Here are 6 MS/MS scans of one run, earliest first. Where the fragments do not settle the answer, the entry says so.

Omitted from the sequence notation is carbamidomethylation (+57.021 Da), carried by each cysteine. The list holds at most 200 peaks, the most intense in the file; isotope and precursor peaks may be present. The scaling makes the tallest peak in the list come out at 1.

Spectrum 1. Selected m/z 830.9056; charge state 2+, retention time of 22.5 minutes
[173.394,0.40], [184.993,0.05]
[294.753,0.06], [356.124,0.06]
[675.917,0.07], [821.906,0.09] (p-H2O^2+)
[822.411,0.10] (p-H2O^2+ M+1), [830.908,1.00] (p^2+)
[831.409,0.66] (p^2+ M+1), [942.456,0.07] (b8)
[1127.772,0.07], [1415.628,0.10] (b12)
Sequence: ELREELGDTDQEVK, probability 0.60 or none of these, probability 0.40

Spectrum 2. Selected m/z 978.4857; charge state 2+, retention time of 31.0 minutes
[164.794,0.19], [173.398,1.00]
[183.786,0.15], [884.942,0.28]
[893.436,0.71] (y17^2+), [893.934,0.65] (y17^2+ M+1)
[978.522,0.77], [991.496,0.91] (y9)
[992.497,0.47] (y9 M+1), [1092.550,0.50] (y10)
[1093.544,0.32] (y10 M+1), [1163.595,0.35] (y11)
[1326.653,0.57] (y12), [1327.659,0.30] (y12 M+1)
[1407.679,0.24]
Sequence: VAPGASFYATPATASNQFR, probability 0.90

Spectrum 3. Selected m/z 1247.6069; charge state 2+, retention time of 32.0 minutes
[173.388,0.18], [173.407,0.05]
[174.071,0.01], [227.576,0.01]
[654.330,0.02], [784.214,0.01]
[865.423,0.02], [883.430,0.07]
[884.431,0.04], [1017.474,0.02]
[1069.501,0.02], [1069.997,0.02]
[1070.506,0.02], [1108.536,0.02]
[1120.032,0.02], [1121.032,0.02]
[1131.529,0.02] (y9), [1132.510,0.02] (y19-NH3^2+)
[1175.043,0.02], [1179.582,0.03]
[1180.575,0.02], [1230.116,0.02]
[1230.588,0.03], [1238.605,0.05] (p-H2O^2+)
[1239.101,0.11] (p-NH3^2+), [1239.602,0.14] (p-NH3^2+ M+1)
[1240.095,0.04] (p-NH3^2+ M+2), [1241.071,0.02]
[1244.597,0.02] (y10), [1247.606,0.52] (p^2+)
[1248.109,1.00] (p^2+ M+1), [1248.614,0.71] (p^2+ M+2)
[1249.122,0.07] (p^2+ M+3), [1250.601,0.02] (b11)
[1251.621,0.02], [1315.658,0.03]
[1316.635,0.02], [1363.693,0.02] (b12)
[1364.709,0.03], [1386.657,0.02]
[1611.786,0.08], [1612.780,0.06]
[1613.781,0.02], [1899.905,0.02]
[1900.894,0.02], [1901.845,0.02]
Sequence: RGYTTEQVLSDLEQREPESEK, probability 0.60 or none of these, probability 0.40

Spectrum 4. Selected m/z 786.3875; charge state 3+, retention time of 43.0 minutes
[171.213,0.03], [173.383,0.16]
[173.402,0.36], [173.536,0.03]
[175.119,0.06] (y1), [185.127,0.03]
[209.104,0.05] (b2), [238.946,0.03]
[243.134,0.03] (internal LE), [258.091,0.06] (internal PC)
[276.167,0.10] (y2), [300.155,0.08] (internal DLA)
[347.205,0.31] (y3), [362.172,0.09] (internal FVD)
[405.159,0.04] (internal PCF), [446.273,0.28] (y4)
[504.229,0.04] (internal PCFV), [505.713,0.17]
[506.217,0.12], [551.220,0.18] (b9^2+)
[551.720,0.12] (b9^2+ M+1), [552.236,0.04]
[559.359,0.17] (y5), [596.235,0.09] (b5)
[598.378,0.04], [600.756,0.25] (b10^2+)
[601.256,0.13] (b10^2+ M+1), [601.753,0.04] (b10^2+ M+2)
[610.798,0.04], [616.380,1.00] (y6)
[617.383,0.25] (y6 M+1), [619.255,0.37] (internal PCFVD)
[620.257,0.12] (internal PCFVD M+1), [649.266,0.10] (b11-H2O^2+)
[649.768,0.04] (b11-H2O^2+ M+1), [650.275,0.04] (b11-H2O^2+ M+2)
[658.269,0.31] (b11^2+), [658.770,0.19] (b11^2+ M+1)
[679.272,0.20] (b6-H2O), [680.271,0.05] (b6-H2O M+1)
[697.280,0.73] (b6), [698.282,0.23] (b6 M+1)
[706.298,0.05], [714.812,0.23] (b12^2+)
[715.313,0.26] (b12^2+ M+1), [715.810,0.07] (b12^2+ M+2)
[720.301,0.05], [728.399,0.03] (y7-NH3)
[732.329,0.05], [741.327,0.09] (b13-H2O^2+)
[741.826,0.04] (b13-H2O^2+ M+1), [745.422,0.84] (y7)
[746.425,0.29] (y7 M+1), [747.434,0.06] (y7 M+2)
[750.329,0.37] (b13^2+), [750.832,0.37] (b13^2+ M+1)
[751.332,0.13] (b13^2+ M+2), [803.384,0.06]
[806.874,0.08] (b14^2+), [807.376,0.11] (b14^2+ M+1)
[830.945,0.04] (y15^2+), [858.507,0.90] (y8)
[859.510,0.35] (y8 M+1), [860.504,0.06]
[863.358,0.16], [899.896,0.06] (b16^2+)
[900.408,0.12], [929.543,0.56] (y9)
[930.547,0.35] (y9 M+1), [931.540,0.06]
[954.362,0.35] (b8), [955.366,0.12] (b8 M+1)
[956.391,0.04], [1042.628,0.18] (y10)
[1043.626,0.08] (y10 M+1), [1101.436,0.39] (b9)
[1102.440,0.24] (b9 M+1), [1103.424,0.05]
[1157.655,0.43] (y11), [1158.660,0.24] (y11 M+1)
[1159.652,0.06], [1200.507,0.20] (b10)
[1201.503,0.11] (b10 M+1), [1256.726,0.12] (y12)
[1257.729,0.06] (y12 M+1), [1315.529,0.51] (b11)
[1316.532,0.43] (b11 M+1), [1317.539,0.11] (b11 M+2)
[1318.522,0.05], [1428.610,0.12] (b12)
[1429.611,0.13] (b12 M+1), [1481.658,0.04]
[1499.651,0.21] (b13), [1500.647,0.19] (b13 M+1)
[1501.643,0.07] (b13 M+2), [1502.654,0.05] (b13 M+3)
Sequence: HAEEETPCFVDLALEGLVATR, probability 0.99

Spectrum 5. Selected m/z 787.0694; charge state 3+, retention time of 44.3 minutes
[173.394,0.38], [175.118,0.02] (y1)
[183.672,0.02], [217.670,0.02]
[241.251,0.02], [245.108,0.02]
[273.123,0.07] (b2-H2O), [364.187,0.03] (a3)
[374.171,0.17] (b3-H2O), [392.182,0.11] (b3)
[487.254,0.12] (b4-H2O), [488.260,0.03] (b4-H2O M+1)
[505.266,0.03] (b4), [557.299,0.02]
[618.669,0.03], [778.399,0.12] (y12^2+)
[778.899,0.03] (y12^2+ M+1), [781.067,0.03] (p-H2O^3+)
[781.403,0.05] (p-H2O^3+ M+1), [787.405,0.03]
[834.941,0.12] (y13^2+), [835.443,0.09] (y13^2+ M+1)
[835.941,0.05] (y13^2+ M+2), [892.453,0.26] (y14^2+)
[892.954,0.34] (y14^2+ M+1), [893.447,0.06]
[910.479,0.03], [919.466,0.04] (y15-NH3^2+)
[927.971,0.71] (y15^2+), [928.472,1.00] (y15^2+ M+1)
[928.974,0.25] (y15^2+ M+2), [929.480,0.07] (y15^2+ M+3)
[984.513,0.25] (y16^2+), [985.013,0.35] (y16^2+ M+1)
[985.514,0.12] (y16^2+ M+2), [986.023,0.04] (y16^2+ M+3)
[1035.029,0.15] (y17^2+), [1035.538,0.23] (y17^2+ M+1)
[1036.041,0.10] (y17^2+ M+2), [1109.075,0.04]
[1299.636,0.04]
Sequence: (+42.01)-TFTIADLTRPEFEELIHER, probability 0.90

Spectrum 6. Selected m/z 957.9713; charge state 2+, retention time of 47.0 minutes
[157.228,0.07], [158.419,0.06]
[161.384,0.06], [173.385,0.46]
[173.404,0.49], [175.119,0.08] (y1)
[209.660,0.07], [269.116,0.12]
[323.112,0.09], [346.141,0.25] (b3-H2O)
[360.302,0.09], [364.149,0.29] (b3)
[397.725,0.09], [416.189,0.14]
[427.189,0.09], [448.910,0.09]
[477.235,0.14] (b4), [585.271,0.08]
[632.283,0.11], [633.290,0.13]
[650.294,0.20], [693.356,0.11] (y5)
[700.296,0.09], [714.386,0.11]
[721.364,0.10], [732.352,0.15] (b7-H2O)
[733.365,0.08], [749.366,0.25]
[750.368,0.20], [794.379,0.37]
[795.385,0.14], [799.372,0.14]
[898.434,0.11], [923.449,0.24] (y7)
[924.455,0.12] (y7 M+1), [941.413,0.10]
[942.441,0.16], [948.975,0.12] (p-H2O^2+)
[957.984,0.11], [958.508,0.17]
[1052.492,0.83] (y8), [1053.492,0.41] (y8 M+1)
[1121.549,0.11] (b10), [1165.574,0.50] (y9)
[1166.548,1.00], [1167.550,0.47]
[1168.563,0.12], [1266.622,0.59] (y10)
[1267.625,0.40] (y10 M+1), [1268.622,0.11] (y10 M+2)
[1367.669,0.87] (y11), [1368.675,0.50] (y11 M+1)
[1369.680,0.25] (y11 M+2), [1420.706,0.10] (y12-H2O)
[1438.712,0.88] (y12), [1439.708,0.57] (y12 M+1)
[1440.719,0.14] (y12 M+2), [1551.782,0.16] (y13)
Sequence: FSEIATTIEETFEEIR, probability 0.99

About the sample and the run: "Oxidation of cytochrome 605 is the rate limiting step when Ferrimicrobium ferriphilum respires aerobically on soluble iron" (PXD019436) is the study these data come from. The sample comes from Ferrimicrobium acidiphilum DSM 19497. The sample: run type: fraction series; strain: DSM 19497; material: cells; fraction: basic reverse phase fraction 11. Protease for the digest: trypsin. The peptide ions were fragmented by HCD; the mass spectrometer was Orbitrap Fusion.